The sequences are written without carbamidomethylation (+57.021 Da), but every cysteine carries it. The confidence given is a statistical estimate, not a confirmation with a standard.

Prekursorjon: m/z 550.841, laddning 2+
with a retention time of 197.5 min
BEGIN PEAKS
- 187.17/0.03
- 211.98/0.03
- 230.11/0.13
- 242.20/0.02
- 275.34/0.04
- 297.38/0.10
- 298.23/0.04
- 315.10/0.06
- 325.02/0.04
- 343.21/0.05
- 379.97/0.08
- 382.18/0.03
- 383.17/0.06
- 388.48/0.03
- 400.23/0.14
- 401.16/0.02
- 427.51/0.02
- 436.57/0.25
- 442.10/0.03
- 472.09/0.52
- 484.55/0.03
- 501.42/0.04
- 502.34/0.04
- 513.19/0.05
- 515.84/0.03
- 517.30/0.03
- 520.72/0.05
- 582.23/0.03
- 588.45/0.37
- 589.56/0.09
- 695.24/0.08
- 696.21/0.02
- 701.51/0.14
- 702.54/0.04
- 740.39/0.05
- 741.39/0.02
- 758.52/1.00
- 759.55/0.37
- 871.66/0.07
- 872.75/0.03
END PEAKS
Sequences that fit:
  (carb)-DAIGISLLKK: 85%
PTMs: carbamylation on the N-terminus
Monoisotopic mass: 1099.6601 Da
Share of listed intensity explained: 82%
Cleavages seen: 8 of 9
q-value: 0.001
From protein: N-acylneuraminate cytidylyltransferase (CMAS, Q8NFW8)
Organism: Homo sapiens
Measured neutral mass: 1099.667 Da
Explained peaks:
b2 230.11
y2 275.34
b3 343.21
y7 2+ 379.97
b4-H2O 382.18
y3 388.48
b4 400.23
b4 isotope 401.16
y8 2+ 436.57
y9 2+ 472.09
y4 501.42
b5 513.19
b6-H2O 582.23
y5 588.45
y5 isotope 589.56
y6 701.51
y6 isotope 702.54
y7 758.52
y7 isotope 759.55
y8 871.66
y8 isotope 872.75

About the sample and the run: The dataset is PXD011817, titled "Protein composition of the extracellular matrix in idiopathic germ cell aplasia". organism=Homo sapiens. OCT-embedded testis decellularized; ECM solubilized in urea/thiourea/CHAPS/Zwittergent, FASP tryptic digestion, C18 StageTip desalting; nanoLC (EasyLC) on LTQ-Orbitrap, label-free MaxQuant LFQ quantification. Sample details: material: testis decellularized extracellular matrix; clinical group: idiopathic non-obstructive azoospermia; extract: urea/thiourea/CHAPS/Zwittergent solubilized ECM proteins, tryptic FASP digest. The protease used was trypsin. Instrument of acquisition: LTQ Orbitrap. MS2 resolution: low (0.5 m/z tolerance).